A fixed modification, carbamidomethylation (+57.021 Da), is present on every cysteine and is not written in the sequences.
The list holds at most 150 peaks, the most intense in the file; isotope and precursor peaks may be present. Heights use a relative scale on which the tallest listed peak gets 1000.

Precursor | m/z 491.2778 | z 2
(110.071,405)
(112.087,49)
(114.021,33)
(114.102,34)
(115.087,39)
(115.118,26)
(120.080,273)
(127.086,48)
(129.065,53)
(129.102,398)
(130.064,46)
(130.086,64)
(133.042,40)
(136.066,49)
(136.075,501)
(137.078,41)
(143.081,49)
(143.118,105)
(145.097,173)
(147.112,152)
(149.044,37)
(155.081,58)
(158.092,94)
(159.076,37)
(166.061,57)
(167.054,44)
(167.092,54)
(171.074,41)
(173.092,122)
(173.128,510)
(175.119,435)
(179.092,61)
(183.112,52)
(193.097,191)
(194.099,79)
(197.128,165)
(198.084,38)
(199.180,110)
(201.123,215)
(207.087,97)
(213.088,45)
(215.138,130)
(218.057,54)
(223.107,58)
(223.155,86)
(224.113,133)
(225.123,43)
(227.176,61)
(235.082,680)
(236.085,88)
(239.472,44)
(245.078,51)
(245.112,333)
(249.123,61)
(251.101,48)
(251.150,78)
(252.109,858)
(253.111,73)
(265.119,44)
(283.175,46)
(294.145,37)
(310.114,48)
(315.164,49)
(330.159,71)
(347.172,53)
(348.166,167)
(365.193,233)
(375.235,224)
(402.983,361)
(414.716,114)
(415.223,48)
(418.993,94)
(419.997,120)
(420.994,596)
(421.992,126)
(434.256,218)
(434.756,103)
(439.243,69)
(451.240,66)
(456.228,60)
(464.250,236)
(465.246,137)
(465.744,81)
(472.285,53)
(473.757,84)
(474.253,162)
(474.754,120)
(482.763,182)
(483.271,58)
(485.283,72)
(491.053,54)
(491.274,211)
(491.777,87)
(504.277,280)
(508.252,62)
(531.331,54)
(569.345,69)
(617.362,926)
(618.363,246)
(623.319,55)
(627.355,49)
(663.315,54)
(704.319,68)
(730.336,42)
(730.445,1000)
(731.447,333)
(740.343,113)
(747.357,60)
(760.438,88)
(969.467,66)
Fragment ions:
- 110.071: H immonium
- 112.087: R-NH3 immonium
- 158.092: y1-NH3
- 173.128: SL-CO internal
- 175.119: y1
- 183.112: SL-H2O internal
- 199.180: LI-CO internal
- 201.123: SL internal
- 223.155: HL-CO internal
- 224.113: a2
- 227.176: LI internal
- 235.082: b2-NH3
- 236.085: b2-NH3 isotope
- 251.150: HL internal
- 252.109: b2
- 253.111: b2 isotope
- 348.166: b3-NH3
- 365.193: b3
- 375.235: y3
- 434.256: y7++
- 434.756: y7++ isotope
- 482.763: precursor-NH3++
- 491.274: precursor++
- 491.777: precursor++ isotope
- 504.277: y4
- 617.362: y5
- 618.363: y5 isotope
- 730.445: y6
- 731.447: y6 isotope
Proposed sequence: NHLIESLR, probability 99%
Molecular formula: C42H72N14O13 | Intensity explained: 51% | Cleavages seen: 6 of 7 | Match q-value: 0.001 | Observed mass: 980.541 Da | Stretches of unproven order: S6-L7

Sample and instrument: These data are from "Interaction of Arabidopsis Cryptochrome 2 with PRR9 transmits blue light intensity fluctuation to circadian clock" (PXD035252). The sample was obtained from Arabidopsis thaliana. Proteins were digested with trypsin. Fragmentation by HCD; spectra measured on Orbitrap Fusion Lumos.